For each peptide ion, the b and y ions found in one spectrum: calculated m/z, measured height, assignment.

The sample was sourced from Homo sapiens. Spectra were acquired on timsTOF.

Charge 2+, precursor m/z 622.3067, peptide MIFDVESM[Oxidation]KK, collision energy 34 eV
245.132; 455 (b2)
422.243; 421 (y3)
507.227; 61 (b4)
606.296; 415 (b5)
638.318; 632 (y5)
737.386; 449 (y6)
852.413; 517 (y7)
999.482; 999 (y8)
1112.566; 374 (y9)

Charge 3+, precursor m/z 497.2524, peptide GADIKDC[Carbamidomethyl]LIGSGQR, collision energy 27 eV
303.178; 541 (y2)
309.172; 703 (y6^2)
357.177; 619 (b4)
360.199; 368 (y3)
380.668; 631 (b7^2)
447.231; 999 (y4)
504.252; 815 (y5)
567.290; 435 (y10^2)
600.299; 229 (b6)
617.337; 329 (y6)
681.346; 441 (y12^2)
760.329; 575 (b7)
873.413; 396 (b8)
1005.478; 301 (y9)
1133.573; 402 (y10)

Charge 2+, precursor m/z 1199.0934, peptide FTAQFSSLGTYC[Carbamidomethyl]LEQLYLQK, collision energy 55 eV
275.171; 999 (y2)
551.319; 446 (y4)
595.287; 531 (b5)
664.403; 308 (y5)
682.320; 659 (b6)
769.352; 553 (b7)
939.457; 446 (b9)
1034.588; 255 (y8)
1040.505; 500 (b10)
1628.835; 340 (y13)

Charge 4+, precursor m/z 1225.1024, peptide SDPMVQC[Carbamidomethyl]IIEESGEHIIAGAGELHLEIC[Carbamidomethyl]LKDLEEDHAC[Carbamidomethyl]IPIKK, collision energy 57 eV
275.208; 302 (y2)
300.119; 218 (b3)
431.159; 999 (b4)
485.345; 311 (y4)
530.228; 950 (b5)
541.295; 346 (y9^2)
598.429; 183 (y5)
658.286; 425 (b6)
726.879; 237 (y12^2)
758.459; 445 (y6)
784.393; 415 (y13^2)
818.317; 371 (b7)
829.496; 282 (y7)
904.982; 465 (y15^2)
913.408; 331 (b16^2)
931.401; 203 (b8)
966.555; 198 (y8)
969.950; 262 (b17^2)
1005.469; 237 (b18^2)
1041.540; 326 (y17^2)
1044.485; 307 (b9)
1081.582; 232 (y9)
1106.061; 440 (y18^2)
1162.530; 282 (b22^2)
1173.528; 89 (b10)
1210.625; 326 (y10)
1231.133; 282 (y20^2)
1344.144; 410 (b25^2)
1380.707; 232 (y23^2)
1389.603; 45 (b12)
1452.752; 307 (y12)
1480.254; 326 (y26^2)
1536.797; 292 (y27^2)
1695.873; 114 (y14)

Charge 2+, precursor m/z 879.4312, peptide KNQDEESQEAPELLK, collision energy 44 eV
486.231; 619 (b4)
599.376; 802 (y5)
670.413; 605 (y6)
744.316; 872 (b6)
927.515; 999 (y8)
959.406; 816 (b8)
1014.547; 676 (y9)
1088.449; 591 (b9)
1143.589; 352 (y10)
1159.486; 183 (b10)

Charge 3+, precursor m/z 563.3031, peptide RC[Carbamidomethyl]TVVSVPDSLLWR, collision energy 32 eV
361.198; 276 (y2)
418.187; 221 (b3)
443.743; 999 (y7^2)
474.282; 588 (y3)
517.255; 208 (b4)
616.324; 772 (b5)
674.398; 61 (y5)
703.356; 821 (b6)
789.425; 600 (y6)
802.424; 172 (b7)
886.478; 502 (y7)
1014.504; 509 (b9)
1072.579; 270 (y9)

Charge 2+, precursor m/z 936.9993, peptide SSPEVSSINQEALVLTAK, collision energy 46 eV
319.198; 590 (y3)
401.167; 688 (b4)
432.282; 352 (y4)
500.235; 532 (b5)
531.350; 999 (y5)
587.267; 475 (b6)
644.434; 631 (y6)
674.299; 262 (b7)
715.471; 647 (y7)
787.383; 82 (b8)
844.514; 164 (y8)
972.572; 369 (y9)
1029.485; 369 (b10)
1086.615; 377 (y10)
1158.527; 385 (b11)
1199.699; 401 (y11)
1229.564; 221 (b12)
1286.731; 237 (y12)
1373.763; 500 (y13)

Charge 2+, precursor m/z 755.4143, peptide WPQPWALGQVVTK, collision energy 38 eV
248.160; 411 (y2)
284.139; 311 (b2)
347.229; 272 (y3)
412.198; 999 (b3)
446.297; 440 (y4)
631.377; 794 (y6)
695.330; 62 (b5)
744.461; 249 (y7)
766.367; 153 (b6)
815.499; 272 (y8)
879.451; 249 (b7)
936.473; 234 (b8)
1001.578; 315 (y9)
1064.531; 167 (b9)
1098.631; 650 (y10)
1226.689; 253 (y11)
1323.742; 186 (y12)

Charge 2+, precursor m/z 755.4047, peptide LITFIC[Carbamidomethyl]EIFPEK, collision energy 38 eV
373.208; 462 (y3)
475.292; 999 (b4)
520.277; 735 (y4)
633.361; 650 (y5)
877.449; 207 (b7)
922.434; 669 (y7)
1035.518; 443 (y8)
1182.586; 556 (y9)
1283.634; 415 (y10)

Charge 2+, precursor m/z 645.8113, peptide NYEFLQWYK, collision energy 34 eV
278.114; 467 (b2)
407.156; 467 (b3)
496.255; 794 (y3)
624.314; 999 (y4)
737.398; 579 (y5)
884.466; 355 (y6)
981.446; 299 (b7)
1013.509; 290 (y7)
1144.510; 318 (b8)